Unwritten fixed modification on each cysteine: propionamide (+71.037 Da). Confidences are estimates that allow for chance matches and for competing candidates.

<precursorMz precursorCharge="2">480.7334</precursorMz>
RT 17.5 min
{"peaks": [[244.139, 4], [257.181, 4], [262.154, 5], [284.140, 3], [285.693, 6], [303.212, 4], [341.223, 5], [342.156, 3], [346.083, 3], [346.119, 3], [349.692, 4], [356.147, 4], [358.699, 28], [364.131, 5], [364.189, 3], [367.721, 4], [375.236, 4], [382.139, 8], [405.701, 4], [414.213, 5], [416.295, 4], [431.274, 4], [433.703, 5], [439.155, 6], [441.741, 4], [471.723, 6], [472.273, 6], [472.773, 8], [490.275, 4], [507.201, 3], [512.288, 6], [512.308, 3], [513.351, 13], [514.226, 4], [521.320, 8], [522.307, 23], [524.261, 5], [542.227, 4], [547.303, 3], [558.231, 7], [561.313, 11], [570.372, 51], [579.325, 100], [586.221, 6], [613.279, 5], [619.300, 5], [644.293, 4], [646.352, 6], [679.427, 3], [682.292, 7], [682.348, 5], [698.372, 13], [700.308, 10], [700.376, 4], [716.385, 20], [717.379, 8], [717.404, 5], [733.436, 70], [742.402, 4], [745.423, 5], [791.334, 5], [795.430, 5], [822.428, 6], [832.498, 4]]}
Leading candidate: DEHGFISR (firm)
Modifications: none; Formula: C41H61N13O14; Intensity explained: 43%; Bond coverage: 5 of 7; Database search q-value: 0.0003; Measured neutral mass: 959.452 Da; Order not shown by the fragments: D1-E2, S7-R8
Marked peaks:
ion	m/z
y5	579.325
y6++	358.699
y4	522.307
y6	716.385
y6-H2O	698.372
y5-H2O	561.313
b3	382.139
a5	558.231
b4	439.155
b5	586.221
precursor-H2O++	471.723
y7-H2O++	414.213
y2	262.154
b3-H2O	364.131
y6-H2O++	349.692
y2-H2O	244.139
y3	375.236
internal-HGF	342.156

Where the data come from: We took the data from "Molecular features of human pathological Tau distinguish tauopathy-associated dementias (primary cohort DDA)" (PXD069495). The sample comes from Homo sapiens. Experimental condition: material: cerebral cortex; clinical group: Alzheimer disease; extract: sarkosyl-insoluble fraction. Digestion: trypsin. Source instrument: timsTOF Pro.